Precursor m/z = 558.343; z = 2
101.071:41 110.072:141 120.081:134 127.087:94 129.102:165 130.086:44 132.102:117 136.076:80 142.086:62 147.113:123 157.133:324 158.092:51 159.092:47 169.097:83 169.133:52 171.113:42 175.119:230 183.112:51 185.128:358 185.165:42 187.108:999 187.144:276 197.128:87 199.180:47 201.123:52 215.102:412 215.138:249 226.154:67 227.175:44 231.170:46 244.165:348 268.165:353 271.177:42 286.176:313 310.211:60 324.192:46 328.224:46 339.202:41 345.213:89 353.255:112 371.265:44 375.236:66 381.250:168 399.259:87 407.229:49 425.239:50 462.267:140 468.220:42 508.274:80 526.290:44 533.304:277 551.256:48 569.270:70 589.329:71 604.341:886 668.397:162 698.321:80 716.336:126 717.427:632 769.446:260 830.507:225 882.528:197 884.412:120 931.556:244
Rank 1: ALTLIAASSLR
Estimated confidence: 0.99
Alternatives: n/a
Matched intensity: 53%; Backbone bonds with an ion: 8 of 10; Precursor neutral mass: 1114.671 Da; Residues whose order the peaks leave open: A1-L2, S9-L10
Matched peaks:
157.133,a2+
158.092,y1-NH3+
175.119,y1+
183.112,int. SL-H2O
185.128,b2+
187.144,int. LT-CO
197.128,int. LT-H2O
199.180,int. LI-CO
201.123,int. SL
215.138,int. LT
227.175,int. LI
268.165,b3-H2O+
271.177,y2-NH3+
286.176,b3+
310.211,int. LTL-H2O
328.224,int. LTL
371.265,a4+
375.236,y3+
381.250,b4-H2O+
399.259,b4+
462.267,y4+
533.304,y5+
604.341,y6+
717.427,y7+
830.507,y8+
931.556,y9+

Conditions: The biological source of the sample is Drosophila melanogaster. Peptides were produced with trypsin as the protease. Spectra from Q Exactive, fragmentation method HCD.